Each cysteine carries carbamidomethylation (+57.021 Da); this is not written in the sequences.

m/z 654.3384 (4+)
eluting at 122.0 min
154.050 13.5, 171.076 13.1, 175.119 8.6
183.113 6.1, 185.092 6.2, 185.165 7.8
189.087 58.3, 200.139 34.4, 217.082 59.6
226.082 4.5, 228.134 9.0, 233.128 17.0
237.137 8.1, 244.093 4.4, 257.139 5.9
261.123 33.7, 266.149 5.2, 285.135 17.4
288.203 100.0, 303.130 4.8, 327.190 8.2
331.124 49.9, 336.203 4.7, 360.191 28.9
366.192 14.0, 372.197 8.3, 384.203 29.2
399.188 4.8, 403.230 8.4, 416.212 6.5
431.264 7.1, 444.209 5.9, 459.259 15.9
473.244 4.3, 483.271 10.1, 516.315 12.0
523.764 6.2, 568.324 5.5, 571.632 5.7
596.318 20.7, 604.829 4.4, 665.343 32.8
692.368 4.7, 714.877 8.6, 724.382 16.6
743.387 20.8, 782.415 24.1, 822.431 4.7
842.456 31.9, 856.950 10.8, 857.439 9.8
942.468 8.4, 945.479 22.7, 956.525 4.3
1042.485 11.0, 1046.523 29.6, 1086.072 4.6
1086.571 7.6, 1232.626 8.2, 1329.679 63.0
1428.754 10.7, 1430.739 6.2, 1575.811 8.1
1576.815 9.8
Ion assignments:
  288.203 y2
  1329.679 y11
  217.082 b2
  189.087 a2
  331.124 b3
  200.139 int NL-CO
  261.123 int PY
  665.343 y11++
  1046.523 y8
  384.203 int VHF
  360.191 int PYV
  782.415 y6
  945.479 y7
  743.387 int PYVVHF
  596.318 int PYVVH
  285.135 int HF
  233.128 int PY-CO
  724.382 y18+++
  459.259 int PYVV
  516.315 y4
  1428.754 y12
  483.271 int VVHF
  1576.815 y13 iso1
  228.134 int NL
  175.119 y1
  714.877 y12++
  403.230 y3
  327.190 y5++
  1232.626 y10
  1575.811 y13
  1086.571 y18++ iso1
  416.212 a4
  185.092 int PS
  523.764 y8++
  444.209 b4
  257.139 int HF-CO
  571.632 y14+++
  303.130 a3
  336.203 int VVH
  1086.072 y18++
  226.082 int EN-H2O
  244.093 int EN
  473.244 y7++
Top hit: SENLPYVVHFVPSVTYEHIDLR
Match confidence: almost certain, 99%
Other candidates: n/a
Formula: C121H180N30O35; Monoisotopic mass: 2613.3227 Da; Intensity explained: 82%; Cleavages seen: 16 of 21; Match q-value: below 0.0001; Protein: ABC transporter substrate-binding protein (B9G79_08215, A0A1Z3N7X4); Location: 287-308; Observed mass: 2613.324 Da

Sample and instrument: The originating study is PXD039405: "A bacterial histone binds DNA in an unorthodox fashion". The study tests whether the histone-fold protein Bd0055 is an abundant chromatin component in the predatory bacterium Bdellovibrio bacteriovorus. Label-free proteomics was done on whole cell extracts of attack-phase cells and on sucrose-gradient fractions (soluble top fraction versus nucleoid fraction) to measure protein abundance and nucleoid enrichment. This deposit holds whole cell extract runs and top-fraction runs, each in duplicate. Experimental condition: organism: Bdellovibrio bacteriovorus; material: cells; extract: whole cell extract; method: Q Exactive, HCD, 120 min gradient. Protein digestion was performed with trypsin. Tandem mass spectra were obtained by HCD.